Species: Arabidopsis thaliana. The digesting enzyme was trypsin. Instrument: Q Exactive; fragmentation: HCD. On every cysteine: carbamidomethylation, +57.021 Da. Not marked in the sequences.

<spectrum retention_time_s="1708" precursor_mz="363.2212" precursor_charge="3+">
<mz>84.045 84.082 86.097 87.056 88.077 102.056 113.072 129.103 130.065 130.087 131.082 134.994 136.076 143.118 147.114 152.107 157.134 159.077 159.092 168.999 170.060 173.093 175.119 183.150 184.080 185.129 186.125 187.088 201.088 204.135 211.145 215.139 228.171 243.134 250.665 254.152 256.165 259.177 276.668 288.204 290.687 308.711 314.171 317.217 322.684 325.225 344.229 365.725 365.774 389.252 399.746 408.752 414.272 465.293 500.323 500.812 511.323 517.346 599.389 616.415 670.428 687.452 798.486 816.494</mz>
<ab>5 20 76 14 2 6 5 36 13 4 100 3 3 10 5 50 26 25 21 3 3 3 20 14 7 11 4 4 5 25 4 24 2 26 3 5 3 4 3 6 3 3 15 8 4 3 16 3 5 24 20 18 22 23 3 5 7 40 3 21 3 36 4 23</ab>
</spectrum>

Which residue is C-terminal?
The residue is arginine (R).

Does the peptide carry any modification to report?
No, nothing to report.

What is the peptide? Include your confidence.
SALEAVKTLR
Est. probability: 99%
Close rivals: none found

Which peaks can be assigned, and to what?
84.05 is imm. E-H2O, 84.08 is imm. K-NH3, 86.10 is imm. L/I, 102.06 is imm. E, 131.08 is a2, 157.13 is internal AL-CO, 159.08 is b2, 173.09 is internal EA-CO, 175.12 is y1, 185.13 is internal AL, 186.13 is y3-H2O++, 201.09 is internal EA, 215.14 is internal TL, 228.17 is internal VK, 243.13 is internal LE, 250.67 is y4-NH3++, 254.15 is b3-H2O, 259.18 is y4++, 288.20 is y2, 308.71 is y5++, 314.17 is internal ALE, 344.23 is y6++, 389.25 is y3, 399.75 is y7-H2O++, 408.75 is y7++, 465.29 is y8++, 500.32 is y4-NH3, 500.81 is y9++, 517.35 is y4, 599.39 is y5-NH3, 616.42 is y5, 670.43 is y6-NH3, 687.45 is y6, 798.49 is y7-H2O, 816.49 is y7

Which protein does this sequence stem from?
Probable 2,3-bisphosphoglycerate-independent phosphoglycerate mutase 2 (PGM2, Q9M9K1), residues 240 to 249 (not unique: other genes encoding it, 1).

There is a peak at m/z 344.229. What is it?
The peak at m/z 344.229 comes from y6++, that is, the last 6 residues (AVKTLR), charge 2+.

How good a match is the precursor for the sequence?
Against the calculated m/z of 363.2205, the error is +1.9 ppm.